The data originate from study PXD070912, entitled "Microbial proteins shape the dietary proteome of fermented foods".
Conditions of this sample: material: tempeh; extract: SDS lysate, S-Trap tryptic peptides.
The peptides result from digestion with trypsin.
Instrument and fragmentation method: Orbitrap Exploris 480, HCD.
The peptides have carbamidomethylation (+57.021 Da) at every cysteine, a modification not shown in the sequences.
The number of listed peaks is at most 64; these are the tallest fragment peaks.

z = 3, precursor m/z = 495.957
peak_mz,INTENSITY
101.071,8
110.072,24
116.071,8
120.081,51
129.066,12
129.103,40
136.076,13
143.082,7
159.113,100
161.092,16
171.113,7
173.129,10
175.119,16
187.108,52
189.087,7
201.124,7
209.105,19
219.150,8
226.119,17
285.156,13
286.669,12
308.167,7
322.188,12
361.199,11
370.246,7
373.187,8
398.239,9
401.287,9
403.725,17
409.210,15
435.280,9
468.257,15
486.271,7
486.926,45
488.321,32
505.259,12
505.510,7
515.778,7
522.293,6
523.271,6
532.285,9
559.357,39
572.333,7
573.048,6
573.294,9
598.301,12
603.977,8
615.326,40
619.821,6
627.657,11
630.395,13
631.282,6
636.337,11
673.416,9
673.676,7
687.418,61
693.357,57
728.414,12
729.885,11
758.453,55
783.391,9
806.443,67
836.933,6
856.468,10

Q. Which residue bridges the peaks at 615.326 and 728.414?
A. Gap 113.088: leucine or isoleucine (L/I), residue mass 113.084.

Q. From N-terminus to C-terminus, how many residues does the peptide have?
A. The peptide has 14 residues.

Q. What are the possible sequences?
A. NKPQFLAGAASLLR
Probability: 0.99

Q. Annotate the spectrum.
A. 101.07 -> imm(Q); 120.08 -> imm(F); 175.12 -> y1; 226.12 -> b2-NH3; 308.17 -> b5++; 322.19 -> b3-H2O; 373.19 -> int PQF; 401.29 -> y3; 468.26 -> b4; 486.27 -> int PQFL; 488.32 -> y4; 559.36 -> y5; 598.30 -> b5-NH3; 615.33 -> b5; 630.40 -> y6; 687.42 -> y7; 728.41 -> b6; 758.45 -> y8; 856.47 -> b8

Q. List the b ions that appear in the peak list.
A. b4, b5, b6 and b8.

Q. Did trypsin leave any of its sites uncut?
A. The peptide contains none.